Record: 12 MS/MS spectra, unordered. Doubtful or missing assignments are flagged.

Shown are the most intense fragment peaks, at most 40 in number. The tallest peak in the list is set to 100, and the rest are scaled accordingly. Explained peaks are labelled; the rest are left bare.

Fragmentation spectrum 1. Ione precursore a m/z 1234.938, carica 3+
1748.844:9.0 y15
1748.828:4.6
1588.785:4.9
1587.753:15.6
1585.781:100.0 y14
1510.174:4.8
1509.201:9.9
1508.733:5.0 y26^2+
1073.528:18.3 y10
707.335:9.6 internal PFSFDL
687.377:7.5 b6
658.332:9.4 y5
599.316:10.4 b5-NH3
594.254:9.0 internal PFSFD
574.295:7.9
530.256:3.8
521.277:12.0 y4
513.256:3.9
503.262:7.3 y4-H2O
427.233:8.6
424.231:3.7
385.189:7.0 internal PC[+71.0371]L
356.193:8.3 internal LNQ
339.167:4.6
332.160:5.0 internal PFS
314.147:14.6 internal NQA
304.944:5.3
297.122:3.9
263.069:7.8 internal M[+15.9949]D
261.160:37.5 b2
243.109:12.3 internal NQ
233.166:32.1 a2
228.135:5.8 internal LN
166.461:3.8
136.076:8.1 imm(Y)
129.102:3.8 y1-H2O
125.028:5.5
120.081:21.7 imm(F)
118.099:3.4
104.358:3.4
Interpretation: IFLNQAPFSFDLSVM[+15.9949]DLYPC[+71.0371]LQSGGTLHC[+71.0371]VTK (weak, 60%)

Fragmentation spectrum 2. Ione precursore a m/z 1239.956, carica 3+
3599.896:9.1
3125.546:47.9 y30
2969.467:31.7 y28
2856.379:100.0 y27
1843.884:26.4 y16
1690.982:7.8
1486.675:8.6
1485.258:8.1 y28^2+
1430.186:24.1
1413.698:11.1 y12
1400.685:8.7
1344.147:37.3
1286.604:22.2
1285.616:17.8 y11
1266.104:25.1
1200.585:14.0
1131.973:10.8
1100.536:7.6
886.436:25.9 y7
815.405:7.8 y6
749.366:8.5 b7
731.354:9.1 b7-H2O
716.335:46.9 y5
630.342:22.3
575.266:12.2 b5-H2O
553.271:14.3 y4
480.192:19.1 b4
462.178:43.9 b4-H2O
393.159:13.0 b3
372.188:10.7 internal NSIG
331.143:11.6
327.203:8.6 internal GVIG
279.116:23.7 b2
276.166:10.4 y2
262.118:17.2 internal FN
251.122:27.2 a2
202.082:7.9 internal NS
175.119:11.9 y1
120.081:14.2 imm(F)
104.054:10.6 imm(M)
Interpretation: MFNSIGVIGLGVMGSNIALNMANKGENVAVYNYTR (strong, 90%)
Order not fixed by the main ion series: M1-F2, G6-V7, G9-L19, N20-N23, G25-V28, N32-Y33

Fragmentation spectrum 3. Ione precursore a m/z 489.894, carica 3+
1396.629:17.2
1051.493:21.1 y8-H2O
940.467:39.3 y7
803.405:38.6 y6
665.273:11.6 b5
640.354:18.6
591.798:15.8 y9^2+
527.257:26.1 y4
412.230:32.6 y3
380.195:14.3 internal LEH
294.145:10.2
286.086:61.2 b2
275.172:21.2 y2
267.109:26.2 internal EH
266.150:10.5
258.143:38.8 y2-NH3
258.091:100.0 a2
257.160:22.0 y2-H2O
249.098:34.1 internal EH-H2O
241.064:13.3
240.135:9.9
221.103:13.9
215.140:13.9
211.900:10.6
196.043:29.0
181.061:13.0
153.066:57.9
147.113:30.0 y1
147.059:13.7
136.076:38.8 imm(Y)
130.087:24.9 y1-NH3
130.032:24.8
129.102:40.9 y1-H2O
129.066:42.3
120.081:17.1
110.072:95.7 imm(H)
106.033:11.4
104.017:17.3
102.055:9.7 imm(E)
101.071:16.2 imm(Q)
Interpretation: [-17.0265]-QC[+71.0371]LEHYLDHQK (strong, 90%)

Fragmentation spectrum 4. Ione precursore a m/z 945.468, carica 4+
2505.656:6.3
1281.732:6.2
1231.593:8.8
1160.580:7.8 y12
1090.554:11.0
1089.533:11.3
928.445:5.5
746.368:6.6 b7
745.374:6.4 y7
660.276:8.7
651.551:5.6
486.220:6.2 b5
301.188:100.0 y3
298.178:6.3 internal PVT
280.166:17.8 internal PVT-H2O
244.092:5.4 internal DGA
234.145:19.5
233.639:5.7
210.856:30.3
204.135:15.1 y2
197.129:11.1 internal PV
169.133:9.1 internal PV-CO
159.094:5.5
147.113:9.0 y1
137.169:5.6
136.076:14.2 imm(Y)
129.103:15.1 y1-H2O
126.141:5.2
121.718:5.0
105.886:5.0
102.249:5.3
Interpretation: IEDGAFIGC[+71.0371]NSNLVAPVTVGEGAYVAAGSTVTEDVPGK (weak, 60%)

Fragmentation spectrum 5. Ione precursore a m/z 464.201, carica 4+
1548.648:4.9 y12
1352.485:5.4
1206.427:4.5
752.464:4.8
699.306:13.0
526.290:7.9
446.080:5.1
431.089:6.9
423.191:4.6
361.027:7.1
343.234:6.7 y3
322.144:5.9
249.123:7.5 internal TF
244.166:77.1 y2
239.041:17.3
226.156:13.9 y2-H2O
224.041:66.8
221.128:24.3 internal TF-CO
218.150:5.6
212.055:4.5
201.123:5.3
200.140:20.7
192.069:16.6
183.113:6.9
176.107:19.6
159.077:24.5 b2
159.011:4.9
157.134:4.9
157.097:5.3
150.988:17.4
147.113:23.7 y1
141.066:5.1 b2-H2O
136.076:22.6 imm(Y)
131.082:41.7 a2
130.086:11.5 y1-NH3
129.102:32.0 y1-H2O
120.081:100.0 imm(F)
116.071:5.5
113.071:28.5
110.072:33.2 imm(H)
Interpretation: GTFTM[+15.9949]HM[+15.9949]DHYEEVPK (strong, 90%)
Order not fixed by the main ion series: G1-T2, T4-E12

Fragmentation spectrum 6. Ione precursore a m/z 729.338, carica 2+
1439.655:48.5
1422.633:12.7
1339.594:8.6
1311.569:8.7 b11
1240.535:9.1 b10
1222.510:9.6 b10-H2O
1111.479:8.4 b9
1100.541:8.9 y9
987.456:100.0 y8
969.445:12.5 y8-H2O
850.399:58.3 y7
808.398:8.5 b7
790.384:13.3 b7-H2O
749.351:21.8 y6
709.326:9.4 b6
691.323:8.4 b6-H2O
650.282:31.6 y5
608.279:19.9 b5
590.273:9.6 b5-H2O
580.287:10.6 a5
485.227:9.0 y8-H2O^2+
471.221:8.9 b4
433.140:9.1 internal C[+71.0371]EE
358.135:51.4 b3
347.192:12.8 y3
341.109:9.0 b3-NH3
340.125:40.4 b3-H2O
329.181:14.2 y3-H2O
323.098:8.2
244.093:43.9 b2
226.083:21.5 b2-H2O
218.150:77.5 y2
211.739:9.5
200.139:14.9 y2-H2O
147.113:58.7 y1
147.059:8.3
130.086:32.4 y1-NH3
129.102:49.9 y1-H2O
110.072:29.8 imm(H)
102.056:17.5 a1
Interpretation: ENNLHTVC[+71.0371]EEAK (strong, 90%)

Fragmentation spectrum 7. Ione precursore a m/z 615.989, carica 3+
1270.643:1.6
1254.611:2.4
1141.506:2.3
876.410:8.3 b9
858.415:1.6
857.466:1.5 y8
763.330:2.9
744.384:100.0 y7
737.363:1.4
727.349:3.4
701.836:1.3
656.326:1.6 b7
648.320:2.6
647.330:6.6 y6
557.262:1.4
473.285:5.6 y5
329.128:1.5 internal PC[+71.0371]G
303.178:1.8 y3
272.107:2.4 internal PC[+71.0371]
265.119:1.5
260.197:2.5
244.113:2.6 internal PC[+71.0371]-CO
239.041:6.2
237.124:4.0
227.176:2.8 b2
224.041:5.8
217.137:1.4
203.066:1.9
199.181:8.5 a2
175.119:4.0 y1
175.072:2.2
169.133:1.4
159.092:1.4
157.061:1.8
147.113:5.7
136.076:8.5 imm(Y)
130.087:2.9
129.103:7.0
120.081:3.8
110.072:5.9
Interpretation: IIDAGDAYGLIPC[+71.0371]GLGAR (strong, 90%)

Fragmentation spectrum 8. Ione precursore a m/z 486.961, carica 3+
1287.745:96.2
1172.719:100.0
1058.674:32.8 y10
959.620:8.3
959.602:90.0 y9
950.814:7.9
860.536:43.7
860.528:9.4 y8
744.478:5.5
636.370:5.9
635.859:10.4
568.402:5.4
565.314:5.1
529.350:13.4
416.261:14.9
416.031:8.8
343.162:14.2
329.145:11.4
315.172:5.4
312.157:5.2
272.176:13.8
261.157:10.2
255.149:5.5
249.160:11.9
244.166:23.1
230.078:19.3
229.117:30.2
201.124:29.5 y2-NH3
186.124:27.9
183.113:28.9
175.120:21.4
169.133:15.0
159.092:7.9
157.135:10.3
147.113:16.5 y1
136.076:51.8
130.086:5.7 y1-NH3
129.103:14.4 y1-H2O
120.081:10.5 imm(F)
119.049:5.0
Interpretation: KTNGVVSFVPVLAK (strong, 90%)
Order not fixed by the main ion series: K1-G4, S7-A13

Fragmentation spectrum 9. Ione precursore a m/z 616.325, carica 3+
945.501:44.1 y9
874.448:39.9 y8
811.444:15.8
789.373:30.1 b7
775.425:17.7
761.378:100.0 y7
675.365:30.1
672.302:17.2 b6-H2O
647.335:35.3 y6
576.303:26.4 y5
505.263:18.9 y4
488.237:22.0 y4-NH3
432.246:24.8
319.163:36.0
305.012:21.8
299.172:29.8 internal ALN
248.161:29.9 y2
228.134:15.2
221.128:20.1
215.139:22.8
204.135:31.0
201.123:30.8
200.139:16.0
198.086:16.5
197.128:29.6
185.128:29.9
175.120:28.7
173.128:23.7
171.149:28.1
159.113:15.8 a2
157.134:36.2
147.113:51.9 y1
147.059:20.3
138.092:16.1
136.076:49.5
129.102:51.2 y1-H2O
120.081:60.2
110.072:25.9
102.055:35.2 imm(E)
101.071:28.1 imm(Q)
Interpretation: VSSEC[+71.0371]LVIALNAAQETK (strong, 90%)

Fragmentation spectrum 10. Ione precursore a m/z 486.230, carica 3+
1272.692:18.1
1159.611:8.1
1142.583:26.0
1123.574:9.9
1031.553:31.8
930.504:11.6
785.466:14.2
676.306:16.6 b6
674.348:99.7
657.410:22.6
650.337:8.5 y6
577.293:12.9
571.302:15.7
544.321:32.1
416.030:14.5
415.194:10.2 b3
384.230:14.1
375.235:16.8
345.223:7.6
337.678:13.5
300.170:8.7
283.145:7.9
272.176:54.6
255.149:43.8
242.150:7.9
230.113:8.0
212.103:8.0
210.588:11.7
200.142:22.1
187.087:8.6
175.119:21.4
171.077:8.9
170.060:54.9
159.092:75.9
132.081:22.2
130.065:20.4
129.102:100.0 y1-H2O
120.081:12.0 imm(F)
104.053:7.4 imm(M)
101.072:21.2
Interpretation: REEFGGMESSVTK (strong, 90%)
Order not fixed by the main ion series: R1-E3, F4-G6, E8-K13

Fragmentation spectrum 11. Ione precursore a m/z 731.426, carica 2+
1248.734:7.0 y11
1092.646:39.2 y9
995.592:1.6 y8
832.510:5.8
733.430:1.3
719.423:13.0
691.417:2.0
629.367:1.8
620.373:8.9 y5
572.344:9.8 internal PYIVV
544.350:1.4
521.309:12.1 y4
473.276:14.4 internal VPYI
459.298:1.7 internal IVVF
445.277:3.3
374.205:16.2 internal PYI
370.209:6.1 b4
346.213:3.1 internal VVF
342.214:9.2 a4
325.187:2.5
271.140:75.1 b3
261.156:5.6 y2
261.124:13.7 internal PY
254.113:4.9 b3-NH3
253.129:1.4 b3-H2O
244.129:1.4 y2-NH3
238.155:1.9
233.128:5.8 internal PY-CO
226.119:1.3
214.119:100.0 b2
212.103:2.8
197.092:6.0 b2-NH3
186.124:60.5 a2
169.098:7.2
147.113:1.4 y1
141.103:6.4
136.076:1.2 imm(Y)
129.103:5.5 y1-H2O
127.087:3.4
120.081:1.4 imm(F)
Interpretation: NVGVPYIVVFLNK (very strong, 99%)
Order not fixed by the main ion series: N1-V2, Y6-V8, F10-L11

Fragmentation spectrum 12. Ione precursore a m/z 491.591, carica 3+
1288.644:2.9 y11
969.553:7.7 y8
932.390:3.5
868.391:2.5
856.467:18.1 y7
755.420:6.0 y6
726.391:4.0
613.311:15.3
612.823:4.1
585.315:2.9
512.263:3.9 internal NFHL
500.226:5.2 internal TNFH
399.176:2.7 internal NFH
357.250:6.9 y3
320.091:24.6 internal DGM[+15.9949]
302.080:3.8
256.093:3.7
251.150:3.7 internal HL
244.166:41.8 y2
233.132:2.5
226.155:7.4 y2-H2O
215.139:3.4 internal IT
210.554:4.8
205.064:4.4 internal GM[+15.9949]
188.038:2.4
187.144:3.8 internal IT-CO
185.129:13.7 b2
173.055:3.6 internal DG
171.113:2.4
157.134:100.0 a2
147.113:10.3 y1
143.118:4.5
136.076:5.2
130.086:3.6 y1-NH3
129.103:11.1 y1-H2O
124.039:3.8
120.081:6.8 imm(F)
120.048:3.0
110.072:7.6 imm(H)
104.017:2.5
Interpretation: AIDGM[+15.9949]ITNFHLPK (very strong, 99%)
Order not fixed by the main ion series: A1-I2, D3-M5, N8-H10

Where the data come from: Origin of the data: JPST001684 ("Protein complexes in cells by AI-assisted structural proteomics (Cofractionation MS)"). The sample was obtained from Bacillus subtilis subsp. subtilis str. 168. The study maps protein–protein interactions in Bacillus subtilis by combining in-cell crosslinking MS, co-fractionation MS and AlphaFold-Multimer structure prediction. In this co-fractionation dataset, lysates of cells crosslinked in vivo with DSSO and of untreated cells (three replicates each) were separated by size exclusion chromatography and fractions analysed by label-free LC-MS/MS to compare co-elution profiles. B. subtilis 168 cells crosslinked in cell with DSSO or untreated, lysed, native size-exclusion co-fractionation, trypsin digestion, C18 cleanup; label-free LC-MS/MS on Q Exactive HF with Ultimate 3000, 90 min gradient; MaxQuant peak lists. Cleavage enzyme: trypsin.